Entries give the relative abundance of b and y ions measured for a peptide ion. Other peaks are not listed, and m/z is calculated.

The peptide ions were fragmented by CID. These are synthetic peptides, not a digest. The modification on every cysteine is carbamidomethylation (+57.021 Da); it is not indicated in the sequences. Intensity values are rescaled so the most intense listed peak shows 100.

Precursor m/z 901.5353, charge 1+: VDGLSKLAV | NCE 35
272.12	1	b3
302.21	1	y3
385.21	3	b4
430.30	4	y4
472.24	4	b5
517.33	6	y5
600.34	20	b6
630.42	1	y6
687.44	30	y7
713.42	100	b7
784.46	90	b8
802.47	4	y8

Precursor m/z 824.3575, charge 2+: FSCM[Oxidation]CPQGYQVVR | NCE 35
235.11	1	b2
274.19	6	y2
361.20	1	y6²⁺
373.26	11	y3
395.14	3	b3
501.31	32	y4
542.17	8	b4
553.77	2	y9²⁺
627.29	1	y10²⁺
664.38	11	y5
702.20	17	b5
707.31	50	y11²⁺
721.40	36	y6
750.82	10	y12²⁺
799.26	2	b6
849.46	6	y7
927.32	12	b7
946.51	100	y8
984.34	5	b8
1106.54	29	y9
1147.40	16	b9
1253.58	10	y10
1275.46	10	b10
1374.53	8	b11
1413.61	1	y11
1473.60	19	b12
1500.64	1	y12

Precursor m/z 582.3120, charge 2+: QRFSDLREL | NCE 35
260.14	1	b4²⁺
261.14	1	y2
285.17	2	b2
317.65	1	b5²⁺
323.18	1	y5²⁺
374.19	1	b6²⁺
417.25	9	y3
432.24	1	b3
440.23	1	y7²⁺
452.24	6	b7²⁺
516.76	8	b8²⁺
518.28	1	y8²⁺
519.27	1	b4
530.33	100	y4
634.29	87	b5
645.36	1	y5
732.39	2	y6
747.38	2	b6
879.46	5	y7
903.48	1	b7
1032.52	1	b8

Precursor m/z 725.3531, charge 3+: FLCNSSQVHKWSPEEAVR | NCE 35
261.16	5	b2
274.19	2	y2
302.16	1	y5²⁺
345.22	2	y3
350.68	2	y6²⁺
394.20	1	y7²⁺
421.19	6	b3
474.27	2	y4
487.24	4	y8²⁺
535.23	3	b4
537.25	2	b9²⁺
551.29	15	y9²⁺
601.29	6	b10²⁺
603.31	4	y5
619.82	8	y10²⁺
622.27	2	b5
669.35	8	y11²⁺
694.33	22	b11²⁺
700.36	28	y6
709.30	7	b6
733.38	1	y12²⁺
737.85	11	b12²⁺
776.90	6	y13²⁺
786.37	1	b13²⁺
787.39	17	y7
820.41	16	y14²⁺
837.36	2	b7
877.43	39	y15²⁺
915.42	3	b15²⁺
936.42	4	b8
957.45	100	y16²⁺
973.47	14	y8
1000.47	2	b17²⁺
1013.99	1	y17²⁺
1073.48	6	b9
1101.57	2	y9
1201.58	1	b10
1238.63	1	y10
1337.70	1	y11
1387.66	1	b11
1465.75	1	y12
1474.69	1	b12
1571.74	1	b13

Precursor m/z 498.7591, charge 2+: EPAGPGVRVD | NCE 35
227.10	3	b2
233.11	14	y2
273.16	1	y5²⁺
298.14	2	b3
321.68	49	y6²⁺
350.19	19	y7²⁺
355.16	4	b4
382.71	4	b8²⁺
385.71	49	y8²⁺
389.21	100	y3
432.24	33	b9²⁺
434.24	9	y9²⁺
452.21	4	b5
488.28	11	y4
509.24	2	b6
545.30	12	y5
608.30	2	b7
642.36	41	y6
699.38	28	y7
764.40	2	b8
770.42	7	y8
863.47	5	b9
867.47	1	y9

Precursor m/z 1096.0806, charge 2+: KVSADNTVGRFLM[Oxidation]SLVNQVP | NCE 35
343.20	1	y3
386.24	1	b4
457.24	1	y4
501.27	1	b5
556.31	1	y5
588.31	1	b11²⁺
615.31	1	b6
660.36	1	y11²⁺
669.39	1	y6
716.36	1	b7
718.37	1	b13²⁺
738.41	1	y13²⁺
756.43	1	y7
815.43	1	b8
818.43	2	b15²⁺
845.95	1	y15²⁺
867.96	4	b16²⁺
872.45	1	b9
903.46	1	y8
903.46	1	y16²⁺
924.99	5	b17²⁺
982.50	3	y18²⁺
989.01	17	b18²⁺
1016.54	2	y9
1028.55	1	b10
1038.55	100	b19²⁺
1175.62	1	b11
1288.70	2	b12
1319.71	1	y11
1376.74	1	y12
1435.74	2	b13
1475.80	1	y13
1522.77	1	b14
1576.85	1	y14
1635.85	1	b15
1690.89	2	y15
1734.92	2	b16
1805.92	1	y16
1848.96	1	b17
1876.96	1	y17
1963.99	1	y18
1977.02	1	b18

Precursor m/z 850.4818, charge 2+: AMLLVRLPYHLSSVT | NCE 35
306.17	1	y3
316.17	4	b3
393.20	2	y4
399.26	1	b7²⁺
403.71	1	y7²⁺
429.25	3	b4
447.78	1	b8²⁺
452.23	1	y8²⁺
506.28	6	y5
528.32	3	b5
529.32	2	b9²⁺
597.84	72	b10²⁺
643.34	14	y6
654.39	100	b11²⁺
684.42	26	b6
692.90	8	y12²⁺
697.90	95	b12²⁺
741.42	60	b13²⁺
749.44	11	y13²⁺
790.95	74	b14²⁺
797.51	54	b7
806.40	15	y7
814.96	6	y14²⁺
894.56	7	b8
903.46	25	y8
1016.54	12	y9
1057.62	38	b9
1172.64	13	y10
1194.68	26	b10
1271.71	10	y11
1307.77	9	b11
1384.79	4	y12
1394.80	1	b12
1481.83	1	b13
1497.88	1	y13
1580.90	1	b14

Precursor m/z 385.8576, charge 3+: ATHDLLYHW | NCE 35
155.58	1	b3²⁺
173.09	1	b2
205.10	5	y1
213.09	8	b4²⁺
253.11	8	y3²⁺
309.66	20	y4²⁺
310.15	20	b3
326.18	41	b6²⁺
342.16	25	y2
366.20	7	y5²⁺
407.71	2	b7²⁺
425.18	10	b4
476.24	10	b8²⁺
492.24	7	y7²⁺
505.22	100	y3
538.26	23	b5
542.76	12	y8²⁺
618.30	15	y4
651.35	3	b6
731.39	2	y5
814.41	1	b7
846.41	1	y6

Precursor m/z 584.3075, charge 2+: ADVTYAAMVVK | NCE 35
187.07	4	b2
246.18	13	y2
274.17	1	y5²⁺
286.14	18	b3
345.25	22	y3
387.19	35	b4
391.22	1	y7²⁺
441.74	1	y8²⁺
476.29	36	y4
491.28	39	y9²⁺
547.33	37	y5
550.25	32	b5
618.36	90	y6
621.29	18	b6
692.33	24	b7
781.43	100	y7
823.37	15	b8
882.48	95	y8
922.43	20	b9
981.54	22	y9
1021.50	32	b10
1096.57	1	y10

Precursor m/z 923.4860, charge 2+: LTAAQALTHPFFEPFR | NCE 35
286.18	1	b3
322.19	1	y2
357.21	1	b4
419.24	18	y3
454.25	1	b9²⁺
485.27	3	b5
548.28	5	y4
556.31	6	b6
576.31	1	b11²⁺
589.29	1	y9²⁺
645.84	1	y10²⁺
669.39	4	b7
681.35	6	y11²⁺
695.35	6	y5
714.37	1	b13²⁺
745.38	6	y12²⁺
770.44	3	b8
780.90	10	y13²⁺
816.42	18	y14²⁺
836.43	1	b15²⁺
842.42	6	y6
866.94	9	y15²⁺
907.50	33	b9
939.47	100	y7
1004.55	1	b10
1076.53	49	y8
1151.62	6	b11
1177.58	46	y9
1290.66	21	y10
1298.69	7	b12
1361.70	16	y11
1427.73	19	b13
1489.76	5	y12
1524.78	1	b14
1560.80	1	y13
1631.83	1	y14
1671.85	2	b15
1732.88	1	y15